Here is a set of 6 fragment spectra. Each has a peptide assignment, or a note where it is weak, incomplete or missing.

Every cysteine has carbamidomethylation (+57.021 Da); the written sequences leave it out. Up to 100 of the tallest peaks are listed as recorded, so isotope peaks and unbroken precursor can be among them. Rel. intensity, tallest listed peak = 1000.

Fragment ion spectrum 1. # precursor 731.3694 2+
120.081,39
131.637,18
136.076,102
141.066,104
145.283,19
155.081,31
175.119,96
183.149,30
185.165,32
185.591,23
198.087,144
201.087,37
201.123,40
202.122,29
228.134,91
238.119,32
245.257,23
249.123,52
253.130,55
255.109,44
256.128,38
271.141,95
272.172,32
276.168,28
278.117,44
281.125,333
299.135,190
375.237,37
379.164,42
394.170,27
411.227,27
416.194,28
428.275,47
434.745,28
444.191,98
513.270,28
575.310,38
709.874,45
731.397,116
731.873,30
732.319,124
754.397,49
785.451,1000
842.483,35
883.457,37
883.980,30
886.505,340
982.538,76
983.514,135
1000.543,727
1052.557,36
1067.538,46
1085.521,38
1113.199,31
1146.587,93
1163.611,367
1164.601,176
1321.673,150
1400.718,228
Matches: none found

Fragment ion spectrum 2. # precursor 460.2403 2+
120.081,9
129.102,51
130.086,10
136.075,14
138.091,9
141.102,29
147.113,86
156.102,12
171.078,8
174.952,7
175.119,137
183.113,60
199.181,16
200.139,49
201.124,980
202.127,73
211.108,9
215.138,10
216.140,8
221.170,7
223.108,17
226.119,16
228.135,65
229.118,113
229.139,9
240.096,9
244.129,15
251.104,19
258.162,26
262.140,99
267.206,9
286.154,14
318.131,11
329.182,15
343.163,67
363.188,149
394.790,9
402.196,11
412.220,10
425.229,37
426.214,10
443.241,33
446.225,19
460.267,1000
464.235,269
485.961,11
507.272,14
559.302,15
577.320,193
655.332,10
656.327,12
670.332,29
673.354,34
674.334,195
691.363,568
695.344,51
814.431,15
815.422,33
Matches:
#1 DLNLTTDK: 95%
Molecular formula: C38H66N10O16
Annotation:
129.102 y1-H2O
130.086 y1-NH3
147.113 y1
200.139 internal LN-CO
201.124 a2
202.127 a2 isotope
211.108 b2-H2O
215.138 internal LT
228.135 internal LN
229.118 b2
229.139 internal LN isotope
244.129 y2-H2O
262.140 y2
318.131 internal TTD
329.182 internal NLT
343.163 b3
363.188 y3
446.225 y4-H2O
464.235 y4
577.320 y5
673.354 y6-H2O
674.334 y6-NH3
691.363 y6

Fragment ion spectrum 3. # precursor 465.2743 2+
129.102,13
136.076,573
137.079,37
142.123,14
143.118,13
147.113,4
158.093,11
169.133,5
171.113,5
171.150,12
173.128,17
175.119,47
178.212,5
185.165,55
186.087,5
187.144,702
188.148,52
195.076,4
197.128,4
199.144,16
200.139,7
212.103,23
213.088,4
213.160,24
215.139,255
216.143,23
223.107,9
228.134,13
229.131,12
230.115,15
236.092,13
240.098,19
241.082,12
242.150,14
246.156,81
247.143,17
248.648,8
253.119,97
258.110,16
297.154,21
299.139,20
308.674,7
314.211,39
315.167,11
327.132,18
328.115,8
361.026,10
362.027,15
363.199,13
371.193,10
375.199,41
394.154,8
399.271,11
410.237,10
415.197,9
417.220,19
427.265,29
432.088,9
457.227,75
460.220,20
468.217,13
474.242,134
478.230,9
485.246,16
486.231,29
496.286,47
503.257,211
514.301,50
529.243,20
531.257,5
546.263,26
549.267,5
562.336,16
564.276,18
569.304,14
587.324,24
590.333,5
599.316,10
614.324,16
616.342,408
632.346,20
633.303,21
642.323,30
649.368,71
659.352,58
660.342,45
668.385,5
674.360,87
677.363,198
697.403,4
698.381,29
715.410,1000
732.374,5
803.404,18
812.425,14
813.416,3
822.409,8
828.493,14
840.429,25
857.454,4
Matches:
#1 TIVLQEAR: 99%
Molecular formula: C40H72N12O13
Annotation:
158.093 y1-NH3
175.119 y1
185.165 internal IV-CO
187.144 a2
188.148 a2 isotope
197.128 b2-H2O
213.160 internal IV
215.139 b2
216.143 b2 isotope
229.131 y2-NH3
230.115 internal QE-CO
240.098 internal QE-H2O
242.150 internal LQ
246.156 y2
258.110 internal QE
308.674 y5(2+)
314.211 b3
371.193 internal LQE
375.199 y3
485.246 y4-H2O
486.231 y4-NH3
503.257 y4
599.316 y5-NH3
616.342 y5
697.403 y6-H2O
698.381 y6-NH3
715.410 y6
828.493 y7

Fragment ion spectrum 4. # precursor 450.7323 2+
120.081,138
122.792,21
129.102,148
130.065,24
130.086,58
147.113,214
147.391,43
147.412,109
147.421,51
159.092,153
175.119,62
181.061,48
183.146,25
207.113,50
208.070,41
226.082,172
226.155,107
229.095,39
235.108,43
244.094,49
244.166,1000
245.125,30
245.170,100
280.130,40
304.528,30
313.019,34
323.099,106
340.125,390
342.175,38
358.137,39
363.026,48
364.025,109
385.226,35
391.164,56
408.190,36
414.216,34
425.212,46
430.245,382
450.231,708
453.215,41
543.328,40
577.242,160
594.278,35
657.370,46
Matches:
#1 ENNLWPK: 85%
Molecular formula: C41H61N11O12
Annotation:
129.102 y1-H2O
130.086 y1-NH3
147.113 y1
159.092 immonium W
226.082 b2-H2O
226.155 y2-H2O
229.095 internal NN
244.094 b2
244.166 y2
245.170 y2 isotope
340.125 b3-H2O
358.137 b3
414.216 internal NLW
430.245 y3
453.215 b4-H2O
543.328 y4
657.370 y5

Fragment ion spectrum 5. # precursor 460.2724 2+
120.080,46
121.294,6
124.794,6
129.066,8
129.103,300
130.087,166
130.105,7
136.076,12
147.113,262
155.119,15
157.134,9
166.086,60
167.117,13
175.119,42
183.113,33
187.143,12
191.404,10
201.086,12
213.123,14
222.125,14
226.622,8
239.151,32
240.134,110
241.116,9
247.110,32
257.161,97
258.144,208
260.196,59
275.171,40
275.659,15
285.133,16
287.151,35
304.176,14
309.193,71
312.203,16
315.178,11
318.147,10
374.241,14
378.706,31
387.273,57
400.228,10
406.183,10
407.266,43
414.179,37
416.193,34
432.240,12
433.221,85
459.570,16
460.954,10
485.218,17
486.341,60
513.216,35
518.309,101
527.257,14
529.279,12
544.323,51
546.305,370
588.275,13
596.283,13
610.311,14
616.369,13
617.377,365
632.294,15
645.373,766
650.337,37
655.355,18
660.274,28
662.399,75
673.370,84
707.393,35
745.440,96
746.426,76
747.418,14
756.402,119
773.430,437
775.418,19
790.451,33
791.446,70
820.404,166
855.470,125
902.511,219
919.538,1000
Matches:
#1 FRELVQK: 85%
Molecular formula: C42H70N12O11
Annotation:
120.080 immonium F
129.103 y1-H2O
130.087 y1-NH3
130.105 y1-H2O isotope
147.113 y1
257.161 y2-H2O
258.144 y2-NH3
275.171 y2
287.151 b2-NH3
304.176 b2
374.241 y3
378.706 b6-NH3(2+)
416.193 b3-NH3
433.221 b3
518.309 a4
529.279 b4-NH3
546.305 b4
616.369 y5
617.377 a5
645.373 b5
745.440 a6
756.402 b6-NH3
773.430 b6
919.538 precursor

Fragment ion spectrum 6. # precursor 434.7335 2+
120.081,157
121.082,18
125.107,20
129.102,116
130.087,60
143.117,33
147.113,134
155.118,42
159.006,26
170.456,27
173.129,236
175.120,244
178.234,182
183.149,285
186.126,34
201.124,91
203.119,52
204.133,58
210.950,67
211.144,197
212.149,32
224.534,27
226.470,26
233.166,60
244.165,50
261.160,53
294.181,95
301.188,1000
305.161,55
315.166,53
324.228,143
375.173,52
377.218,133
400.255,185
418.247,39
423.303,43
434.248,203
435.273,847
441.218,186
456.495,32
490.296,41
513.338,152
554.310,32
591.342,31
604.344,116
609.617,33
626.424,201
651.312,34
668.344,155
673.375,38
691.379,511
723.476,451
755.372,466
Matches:
#1 LSNIM(+15.99)FK: 95%
Molecular formula: C39H65N9O11S
Annotation:
120.081 immonium F
129.102 y1-H2O
130.087 y1-NH3
147.113 y1
173.129 a2
201.124 b2
294.181 y2
315.166 b3
375.173 internal NIM(+15.99)
377.218 y3-CH4SO
441.218 y3
604.344 y5-CH4SO
651.312 y5-NH3
668.344 y5
691.379 y6-CH4SO
755.372 y6

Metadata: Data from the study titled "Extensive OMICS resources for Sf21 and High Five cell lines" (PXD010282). The study's record names Spodoptera frugiperda and Trichoplusia ni. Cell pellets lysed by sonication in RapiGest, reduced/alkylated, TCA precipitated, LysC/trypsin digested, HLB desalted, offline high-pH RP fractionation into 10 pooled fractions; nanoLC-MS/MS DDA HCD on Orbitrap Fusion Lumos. The peptides come from proteins digested with trypsin. Fragments with a clear isotope pattern were recalculated as singly charged ions.